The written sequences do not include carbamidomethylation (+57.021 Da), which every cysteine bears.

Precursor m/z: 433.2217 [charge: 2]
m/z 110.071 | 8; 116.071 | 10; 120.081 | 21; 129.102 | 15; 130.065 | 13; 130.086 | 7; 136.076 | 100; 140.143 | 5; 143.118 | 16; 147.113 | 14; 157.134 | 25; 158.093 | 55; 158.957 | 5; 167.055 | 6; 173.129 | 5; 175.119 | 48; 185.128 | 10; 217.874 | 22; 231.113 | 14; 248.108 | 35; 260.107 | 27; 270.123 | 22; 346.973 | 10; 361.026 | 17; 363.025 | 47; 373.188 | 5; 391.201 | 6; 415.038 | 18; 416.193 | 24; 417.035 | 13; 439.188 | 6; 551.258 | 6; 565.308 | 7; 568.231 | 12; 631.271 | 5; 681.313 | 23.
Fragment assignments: {"y1-H2O": 129.102, "y1-NH3": 130.086, "y1": 147.113, "a2": 157.134, "b2": 185.128, "y3": 439.188, "y4": 568.231, "y5": 681.313}
Call: ALIEM[Dioxidation]EK (prob. 40%)

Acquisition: Sampled organism(s): Homo sapiens. Digested with trypsin. Instrument and fragmentation method: Q Exactive, HCD.